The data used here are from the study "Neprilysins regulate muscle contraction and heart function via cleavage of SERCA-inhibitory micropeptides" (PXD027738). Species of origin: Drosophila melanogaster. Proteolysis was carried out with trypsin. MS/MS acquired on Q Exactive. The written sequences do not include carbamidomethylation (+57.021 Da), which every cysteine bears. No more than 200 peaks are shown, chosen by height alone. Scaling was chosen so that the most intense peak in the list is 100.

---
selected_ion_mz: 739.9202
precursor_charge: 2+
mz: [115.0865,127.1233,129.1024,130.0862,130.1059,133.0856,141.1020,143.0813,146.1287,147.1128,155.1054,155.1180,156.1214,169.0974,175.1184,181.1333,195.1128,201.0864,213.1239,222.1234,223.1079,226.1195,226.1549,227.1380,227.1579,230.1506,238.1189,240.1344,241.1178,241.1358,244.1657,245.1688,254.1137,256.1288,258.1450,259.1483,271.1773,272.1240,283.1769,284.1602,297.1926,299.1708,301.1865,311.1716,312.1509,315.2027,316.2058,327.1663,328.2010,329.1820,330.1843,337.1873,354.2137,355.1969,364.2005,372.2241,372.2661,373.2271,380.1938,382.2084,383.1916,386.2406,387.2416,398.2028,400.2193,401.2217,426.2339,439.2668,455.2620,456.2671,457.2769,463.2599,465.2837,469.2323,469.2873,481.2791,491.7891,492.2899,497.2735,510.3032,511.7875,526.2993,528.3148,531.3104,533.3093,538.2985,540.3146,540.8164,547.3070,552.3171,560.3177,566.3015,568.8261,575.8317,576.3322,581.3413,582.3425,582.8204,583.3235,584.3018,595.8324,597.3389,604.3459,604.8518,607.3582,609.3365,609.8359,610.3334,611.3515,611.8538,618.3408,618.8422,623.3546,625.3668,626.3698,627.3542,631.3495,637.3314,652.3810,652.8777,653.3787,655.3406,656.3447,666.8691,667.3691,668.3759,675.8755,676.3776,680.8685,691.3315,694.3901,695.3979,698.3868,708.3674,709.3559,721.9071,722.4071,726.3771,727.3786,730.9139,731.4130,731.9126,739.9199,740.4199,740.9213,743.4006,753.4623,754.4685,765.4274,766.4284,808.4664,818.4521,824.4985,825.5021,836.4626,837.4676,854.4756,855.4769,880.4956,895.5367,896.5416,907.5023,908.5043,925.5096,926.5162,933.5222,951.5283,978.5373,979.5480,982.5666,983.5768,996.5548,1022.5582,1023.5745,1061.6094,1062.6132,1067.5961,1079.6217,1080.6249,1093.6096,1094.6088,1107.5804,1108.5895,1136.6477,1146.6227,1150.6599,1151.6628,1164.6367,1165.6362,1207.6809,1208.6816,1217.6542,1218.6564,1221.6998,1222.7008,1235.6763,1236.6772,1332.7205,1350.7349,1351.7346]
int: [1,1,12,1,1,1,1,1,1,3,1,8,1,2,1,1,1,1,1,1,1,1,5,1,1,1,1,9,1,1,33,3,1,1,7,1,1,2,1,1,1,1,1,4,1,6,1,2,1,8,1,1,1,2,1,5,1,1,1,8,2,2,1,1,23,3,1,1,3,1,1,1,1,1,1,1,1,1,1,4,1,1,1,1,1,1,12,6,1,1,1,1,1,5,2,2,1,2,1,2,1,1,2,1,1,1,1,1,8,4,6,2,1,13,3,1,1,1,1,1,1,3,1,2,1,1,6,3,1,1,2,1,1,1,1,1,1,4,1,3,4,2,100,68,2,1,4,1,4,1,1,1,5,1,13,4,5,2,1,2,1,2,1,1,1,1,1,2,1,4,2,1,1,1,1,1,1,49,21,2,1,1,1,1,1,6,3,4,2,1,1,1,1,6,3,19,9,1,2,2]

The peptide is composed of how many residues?
16 residues in total.

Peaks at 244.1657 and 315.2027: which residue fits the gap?
Subtraction gives 71.0370, which matches the residue mass of alanine (A) (71.0371).

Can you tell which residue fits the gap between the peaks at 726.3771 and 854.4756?
Observed 128.0985, residue mass 128.0950, matched to lysine (K).

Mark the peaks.
147.1128  y1
244.1657  y2
315.2027  y3
386.2406  y4
457.2769  y5
528.3148  y6
625.3668  y7
753.4623  y8
824.4985  y9
895.5367  y10
982.5666  y11
491.7891  y11++
1079.6217  y12
540.3146  y12++
1150.6599  y13
575.8317  y13++
1221.6998  y14
611.3515  y14++
1350.7349  y15
675.8755  y15++
258.1450  b2
329.1820  b3
400.2193  b4
497.2735  b5
584.3018  b6
655.3406  b7
726.3771  b8
854.4756  b9
951.5283  b10
1022.5582  b11
511.7875  b11++
1093.6096  b12
547.3070  b12++
1164.6367  b13
582.8204  b13++
1235.6763  b14
618.3408  b14++
1332.7205  b15
666.8691  b15++
129.1024  y1-H2O
130.0862  y1-NH3
226.1549  y2-H2O
227.1380  y2-NH3
297.1926  y3-H2O
1061.6094  y12-H2O
531.3104  y12-H2O++
240.1344  b2-H2O
241.1178  b2-NH3
311.1716  b3-H2O
382.2084  b4-H2O
383.1916  b4-NH3
637.3314  b7-H2O
708.3674  b8-H2O
709.3559  b8-NH3
836.4626  b9-H2O
933.5222  b10-H2O
538.2985  b12-H2O++
1146.6227  b13-H2O
1217.6542  b14-H2O
609.3365  b14-H2O++
230.1506  a2
301.1865  a3
372.2241  a4
698.3868  a8
1136.6477  a13
1207.6809  a14
730.9139  prec-H2O++
731.4130  prec-NH3++
739.9199  prec++
115.0865  internal AA-CO
141.1020  internal AP-CO
143.0813  internal AA
169.0974  internal AP
201.0864  internal EA
238.1189  internal APS-H2O
254.1137  internal EAA-H2O
256.1288  internal APS
271.1773  internal AAK
272.1240  internal EAA
327.1663  internal AAPS
455.2620  internal PSAAK
552.3171  internal PSAAKP
130.1059  y1-H2O isotope
227.1579  y2-H2O isotope
241.1358  b2-H2O isotope
245.1688  y2 isotope
259.1483  b2 isotope
316.2058  y3 isotope
330.1843  b3 isotope
373.2271  a4 isotope
387.2416  y4 isotope
401.2217  b4 isotope
456.2671  internal PSAAK isotope
492.2899  y11++ isotope
540.8164  y12++ isotope
576.3322  y13++ isotope
583.3235  b13++ isotope
609.8359  b14-H2O++ isotope
610.3334  b14-H2O++ 2nd isotope
611.8538  y14++ isotope
618.8422  b14++ isotope
626.3698  y7 isotope
656.3447  b7 isotope
667.3691  b15++ isotope
676.3776  y15++ isotope
727.3786  b8 isotope
731.9126  prec-NH3++ isotope
740.4199  prec++ isotope
740.9213  prec++ 2nd isotope
754.4685  y8 isotope
825.5021  y9 isotope
837.4676  b9-H2O isotope
855.4769  b9 isotope
896.5416  y10 isotope
983.5768  y11 isotope
1062.6132  y12-H2O isotope
1080.6249  y12 isotope
1094.6088  b12 isotope
1151.6628  y13 isotope
1165.6362  b13 isotope
1208.6816  a14 isotope
1218.6564  b14-H2O isotope
1222.7008  y14 isotope
1236.6772  b14 isotope
1351.7346  y15 isotope

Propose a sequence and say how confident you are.
KEAAPSAAKPAAAAPK
Est. probability: 99%